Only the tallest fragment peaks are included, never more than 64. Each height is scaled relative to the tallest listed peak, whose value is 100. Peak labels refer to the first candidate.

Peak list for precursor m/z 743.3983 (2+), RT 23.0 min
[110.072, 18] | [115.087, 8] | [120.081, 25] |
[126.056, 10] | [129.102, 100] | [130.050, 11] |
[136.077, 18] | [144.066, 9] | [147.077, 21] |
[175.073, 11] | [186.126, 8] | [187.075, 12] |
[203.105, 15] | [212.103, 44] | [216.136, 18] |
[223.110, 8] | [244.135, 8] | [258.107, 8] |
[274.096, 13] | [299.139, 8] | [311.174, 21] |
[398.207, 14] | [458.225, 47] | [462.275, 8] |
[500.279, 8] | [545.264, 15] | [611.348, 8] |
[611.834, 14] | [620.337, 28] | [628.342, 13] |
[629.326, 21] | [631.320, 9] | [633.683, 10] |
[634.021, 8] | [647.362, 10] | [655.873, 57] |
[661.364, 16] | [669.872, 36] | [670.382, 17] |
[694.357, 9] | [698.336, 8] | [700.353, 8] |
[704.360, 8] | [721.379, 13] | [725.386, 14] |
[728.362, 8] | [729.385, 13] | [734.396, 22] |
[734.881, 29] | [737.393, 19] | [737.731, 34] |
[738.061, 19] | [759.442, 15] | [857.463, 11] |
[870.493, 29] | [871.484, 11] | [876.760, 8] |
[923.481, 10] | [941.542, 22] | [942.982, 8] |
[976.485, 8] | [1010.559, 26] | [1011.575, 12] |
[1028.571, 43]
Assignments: 458.225: y4, 545.264: y5, 857.463: y8, 628.342: y11²⁺, 500.279: b4, 629.326: b5, 870.493: b7, 941.542: b8, 1028.571: b9, 620.337: b11²⁺, 669.872: b12²⁺, 130.050: y1-H2O, 725.386: b6-NH3, 462.275: b8-H2O²⁺, 1010.559: b9-H2O, 611.834: b11-NH3²⁺, 661.364: b12-NH3²⁺, 203.105: a2, 734.396: p-H2O²⁺, 734.881: p-NH3²⁺
Sequence: TERLELKASPNVE - high
Monoisotopic mass: 1484.7835 Da; Share of listed intensity explained: 37%; Cleavages seen: 8 of 12; Source protein: Lipopolysaccharide-responsive and beige-like anchor protein (LRBA, P50851); Residues the ladder does not order: T1-E2, R3-L4, L6-K7, P10-N11

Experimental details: Species sampled: Homo sapiens. No enzymatic digestion preceded the measurement of these peptides. For these measurements the instrument was Q Exactive HF.